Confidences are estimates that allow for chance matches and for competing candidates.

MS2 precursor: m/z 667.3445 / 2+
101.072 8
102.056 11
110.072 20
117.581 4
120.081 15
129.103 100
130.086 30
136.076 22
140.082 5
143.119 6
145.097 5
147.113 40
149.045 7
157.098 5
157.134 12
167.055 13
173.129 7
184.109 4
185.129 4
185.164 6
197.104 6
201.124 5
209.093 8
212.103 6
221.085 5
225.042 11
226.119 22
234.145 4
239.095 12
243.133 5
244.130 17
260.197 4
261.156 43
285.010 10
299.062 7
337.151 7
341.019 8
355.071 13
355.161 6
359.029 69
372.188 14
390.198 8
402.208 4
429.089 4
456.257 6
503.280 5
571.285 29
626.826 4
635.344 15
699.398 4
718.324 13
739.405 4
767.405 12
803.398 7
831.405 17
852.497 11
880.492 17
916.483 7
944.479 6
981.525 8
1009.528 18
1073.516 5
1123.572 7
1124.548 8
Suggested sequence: GRLEDM(+15.99)LLENK (99%)
Modifications: oxidation on M6 | Calculated mass: 1332.6708 Da | Share of listed intensity explained: 51% | Bonds covered: 7 of 10 | From protein: Secreted protein (NITMOv2_4759, A0A0K2GJJ5) | Peptide ends: one end was not made by the enzyme | Stretches of unproven order: G1-E4
What each peak is: Imm-E = 102.056; y1-H2O = 129.103; y1-NH3 = 130.086; y1 = 147.113; b2-NH3 = 197.104; y2-NH3 = 244.130; y2 = 261.156; y3-H2O = 372.188; y3 = 390.198; b4 = 456.257; y4 = 503.280; b5 = 571.285; precursor-CH4SO^2 = 635.344; b6 = 718.324; b7-CH4SO = 767.405; b7 = 831.405; b8-CH4SO = 880.492; b8 = 944.479; b9-CH4SO = 1009.528; b9 = 1073.516; b10-CH4SO = 1123.572

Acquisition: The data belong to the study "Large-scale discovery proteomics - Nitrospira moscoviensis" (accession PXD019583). Sample origin: Nitrospira moscoviensis. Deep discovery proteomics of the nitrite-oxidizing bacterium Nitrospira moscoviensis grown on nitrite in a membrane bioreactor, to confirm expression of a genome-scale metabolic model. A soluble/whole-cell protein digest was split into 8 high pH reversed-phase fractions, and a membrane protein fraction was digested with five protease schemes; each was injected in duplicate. Sample conditions: strain: M-1; genome: NZ_CP011801.1; material: cells; medium: NOB mineral salts medium with nitrite; setting: membrane bioreactor, steady state; extract: membrane protein fraction (DDM solubilised). Digested with trypsin. Instrument used: Q Exactive.